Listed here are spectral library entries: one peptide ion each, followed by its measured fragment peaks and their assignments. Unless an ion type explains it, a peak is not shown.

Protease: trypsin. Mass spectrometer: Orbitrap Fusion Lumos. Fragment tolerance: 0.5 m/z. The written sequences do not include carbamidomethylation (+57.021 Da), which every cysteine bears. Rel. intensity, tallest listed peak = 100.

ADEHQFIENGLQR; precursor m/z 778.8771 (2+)
175.21	5	y1
425.23	13	a4
453.21	18	b4
473.32	6	y4
553.29	7	a5
581.32	28	b5
587.38	17	y5
621.55	29	y10++
677.11	16	y11-H2O++
686.05	21	y11++
698.38	7	y6-H2O
700.35	5	a6
710.41	4	b6-H2O
716.43	33	y6
728.36	17	b6
743.58	7	y12++
812.55	5	y7-NH3
829.51	43	y7
841.45	9	b7
959.59	7	y8-NH3
970.46	8	b8
976.58	100	y8
1067.58	4	b9-NH3
1086.63	8	y9-H2O
1087.60	26	y9-NH3
1104.64	82	y9
1141.58	4	b10
1241.69	8	y10
1254.60	4	b11
Conf.: almost certain, 99%